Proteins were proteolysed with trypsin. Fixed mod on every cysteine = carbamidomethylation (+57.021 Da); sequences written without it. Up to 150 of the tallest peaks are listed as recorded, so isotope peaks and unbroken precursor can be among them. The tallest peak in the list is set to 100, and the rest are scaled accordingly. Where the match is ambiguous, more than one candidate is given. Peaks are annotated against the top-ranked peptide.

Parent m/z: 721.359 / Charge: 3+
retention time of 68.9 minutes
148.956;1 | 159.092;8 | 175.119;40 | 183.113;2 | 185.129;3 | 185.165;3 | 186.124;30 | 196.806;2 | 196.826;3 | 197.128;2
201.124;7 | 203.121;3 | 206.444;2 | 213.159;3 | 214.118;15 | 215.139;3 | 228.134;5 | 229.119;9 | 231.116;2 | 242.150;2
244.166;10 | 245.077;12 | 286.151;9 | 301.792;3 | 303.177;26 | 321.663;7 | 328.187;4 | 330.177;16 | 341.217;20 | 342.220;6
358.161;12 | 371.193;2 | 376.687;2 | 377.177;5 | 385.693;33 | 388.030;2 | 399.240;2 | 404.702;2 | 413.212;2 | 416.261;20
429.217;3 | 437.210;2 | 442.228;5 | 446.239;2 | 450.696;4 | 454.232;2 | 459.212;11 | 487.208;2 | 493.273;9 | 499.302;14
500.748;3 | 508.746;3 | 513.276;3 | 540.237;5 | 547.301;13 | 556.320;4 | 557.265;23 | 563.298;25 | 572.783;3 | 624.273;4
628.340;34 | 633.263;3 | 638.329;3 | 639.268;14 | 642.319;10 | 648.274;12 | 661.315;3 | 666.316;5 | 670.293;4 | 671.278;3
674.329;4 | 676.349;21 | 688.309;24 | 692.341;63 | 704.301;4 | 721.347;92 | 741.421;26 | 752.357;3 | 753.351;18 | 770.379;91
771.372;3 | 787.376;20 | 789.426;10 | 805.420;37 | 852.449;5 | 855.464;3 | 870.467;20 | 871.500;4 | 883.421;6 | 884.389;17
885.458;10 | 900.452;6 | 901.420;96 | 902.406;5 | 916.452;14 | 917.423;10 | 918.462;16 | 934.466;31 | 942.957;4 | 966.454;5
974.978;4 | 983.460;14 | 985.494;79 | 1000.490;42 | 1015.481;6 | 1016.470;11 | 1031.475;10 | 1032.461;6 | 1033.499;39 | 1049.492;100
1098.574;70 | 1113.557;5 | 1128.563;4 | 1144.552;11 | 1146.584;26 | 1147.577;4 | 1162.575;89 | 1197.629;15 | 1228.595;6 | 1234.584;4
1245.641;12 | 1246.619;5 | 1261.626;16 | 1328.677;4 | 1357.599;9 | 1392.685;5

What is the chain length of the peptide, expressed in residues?
18 residues.

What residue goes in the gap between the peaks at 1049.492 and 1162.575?
Gap: 113.083 | Match: leucine or isoleucine (L/I) | Residue mass: 113.084

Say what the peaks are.
175.119	y1
303.177	y2
416.261	y3
563.298	y4
692.341	y5
805.420	y6
934.466	y7
1049.492	y8
1162.575	y9
1392.685	y11
974.978	y16²⁺
214.118	b2
513.276	b5
642.319	b6
321.663	b6²⁺
770.379	b7
385.693	b7²⁺
901.420	b8
1000.490	b9
500.748	b9²⁺
1228.595	b11
286.151	y2-NH3
628.340	y5-CH4SO
674.329	y5-H2O
741.421	y6-CH4SO
870.467	y7-CH4SO
916.452	y7-H2O
985.494	y8-CH4SO
1031.475	y8-H2O
1032.461	y8-NH3
1098.574	y9-CH4SO
572.783	y9-H2O²⁺
966.454	y16-NH3²⁺
753.351	b7-NH3
376.687	b7-H2O²⁺
377.177	b7-NH3²⁺
884.389	b8-NH3
983.460	b9-NH3
186.124	a2
185.165	internal VL-CO
201.124	internal LD-CO
203.121	internal MV-CO
213.159	internal VL
229.119	internal LD
231.116	internal MV
242.150	internal LQ
245.077	internal DE
328.187	internal VLD
358.161	internal LDE

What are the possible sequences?
NVKGNEQMVLDELEM[Oxidation]LQR - 99%

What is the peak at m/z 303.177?
Ion y2 is the peak at m/z 303.177: the last 2 residues (QR), charge 1+.

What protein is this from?
calcium/calmodulin-dependent protein kinase (SMACR_04619, A0A8S9A796), residues 56 to 73.

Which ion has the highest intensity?
m/z 1049.492 corresponds to y8, i.e. the last 8 residues (DELEMLQR), charge 1+.

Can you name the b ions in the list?
b2, b5, b6, b7, b8, b9 and b11.